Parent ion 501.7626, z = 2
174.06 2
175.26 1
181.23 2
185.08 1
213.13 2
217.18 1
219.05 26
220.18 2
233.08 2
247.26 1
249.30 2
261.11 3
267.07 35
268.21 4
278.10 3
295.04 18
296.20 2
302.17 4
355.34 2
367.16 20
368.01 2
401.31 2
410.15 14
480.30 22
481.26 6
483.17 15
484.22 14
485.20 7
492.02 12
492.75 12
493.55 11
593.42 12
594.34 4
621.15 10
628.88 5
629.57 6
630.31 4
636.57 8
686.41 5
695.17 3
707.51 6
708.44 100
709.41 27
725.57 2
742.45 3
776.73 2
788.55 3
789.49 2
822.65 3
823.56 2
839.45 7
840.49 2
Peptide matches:
* YMDLLWR[Label:13C(6)] (99%)
Modifications: a heavy SILAC label on R7
Elemental formula: C41[13C]6H69N11O11S
Monoisotopic mass: 1001.5100 Da
Precursor error: +0.6 ppm
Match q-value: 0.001
Species: Homo sapiens
Precursor neutral mass: 1001.511 Da
Explained peaks:
181.23 y1
367.16 y2
480.30 y3
593.42 y4
708.44 y5
839.45 y6
295.04 b2
410.15 b3
278.10 b2-NH3
267.07 a2
492.75 precursor-H2O++
368.01 y2 isotope
481.26 y3 isotope
594.34 y4 isotope
709.41 y5 isotope
840.49 y6 isotope

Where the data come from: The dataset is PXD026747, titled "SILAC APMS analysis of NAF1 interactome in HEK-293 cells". Organism(s): Homo sapiens. The digestion used trypsin. The instrument was LTQ Orbitrap Elite. Expect fragment mass errors of up to 0.5 m/z.